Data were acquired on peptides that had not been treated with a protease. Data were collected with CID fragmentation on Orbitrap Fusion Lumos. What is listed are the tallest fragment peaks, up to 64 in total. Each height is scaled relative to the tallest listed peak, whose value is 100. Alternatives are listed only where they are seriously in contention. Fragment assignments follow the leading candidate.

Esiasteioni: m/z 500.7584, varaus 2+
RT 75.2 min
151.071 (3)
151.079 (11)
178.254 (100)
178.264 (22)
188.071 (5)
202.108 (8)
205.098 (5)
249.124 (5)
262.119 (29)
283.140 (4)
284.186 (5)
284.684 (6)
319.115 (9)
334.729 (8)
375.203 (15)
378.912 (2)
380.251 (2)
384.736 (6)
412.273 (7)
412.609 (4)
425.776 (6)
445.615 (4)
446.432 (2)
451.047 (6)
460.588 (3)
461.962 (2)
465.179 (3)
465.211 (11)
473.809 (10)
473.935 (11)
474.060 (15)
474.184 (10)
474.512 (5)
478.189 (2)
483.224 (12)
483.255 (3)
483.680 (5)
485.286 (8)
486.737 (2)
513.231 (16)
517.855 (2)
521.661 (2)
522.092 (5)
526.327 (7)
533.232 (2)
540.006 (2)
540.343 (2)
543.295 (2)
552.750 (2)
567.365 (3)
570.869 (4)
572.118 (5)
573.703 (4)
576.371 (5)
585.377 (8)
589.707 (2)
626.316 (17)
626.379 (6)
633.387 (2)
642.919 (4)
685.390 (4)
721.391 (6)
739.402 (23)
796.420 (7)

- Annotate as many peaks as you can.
  205.10: y1
262.12: y2
283.14: internal-PGQ
375.20: y3
513.23: b5
626.32: b6
721.39: b7-H2O
739.40: b7
796.42: b8

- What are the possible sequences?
  ETPGQILGW (98%)

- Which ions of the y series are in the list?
  y1, y2 and y3.